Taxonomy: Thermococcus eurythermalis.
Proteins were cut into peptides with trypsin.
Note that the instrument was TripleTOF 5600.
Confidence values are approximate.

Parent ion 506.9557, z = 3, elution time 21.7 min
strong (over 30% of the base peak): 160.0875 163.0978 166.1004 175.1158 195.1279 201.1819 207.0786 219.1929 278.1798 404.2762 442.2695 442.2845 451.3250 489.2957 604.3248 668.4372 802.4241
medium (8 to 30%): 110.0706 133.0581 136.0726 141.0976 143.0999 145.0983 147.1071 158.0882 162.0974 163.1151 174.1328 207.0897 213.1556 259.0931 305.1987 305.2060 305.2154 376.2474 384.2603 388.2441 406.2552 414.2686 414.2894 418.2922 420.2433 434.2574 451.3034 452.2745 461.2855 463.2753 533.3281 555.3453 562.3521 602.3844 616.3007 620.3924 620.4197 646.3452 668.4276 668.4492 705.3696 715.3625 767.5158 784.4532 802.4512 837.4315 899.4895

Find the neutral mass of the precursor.
1517.845 Da, which is the difference m/z − 1.00728 multiplied by 3.

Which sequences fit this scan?
[iTRAQ8plex]-TTLPPTGAGLMR
Posterior probability: 99%
Other possibilities: n/a

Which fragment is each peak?
y8 802.4241, y6 604.3248, b2-18 489.2957, y1 175.1158, y7 705.3696, y9 899.4895, b1 406.2552, b3-18 602.3844, whole tag 305.2154, b3 620.3924

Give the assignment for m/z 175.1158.
m/z 175.1158, ion y1, the last residue (R), charge 1+.

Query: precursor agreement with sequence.
Referenced to the computed m/z of 506.9587, the error is -5.9 ppm.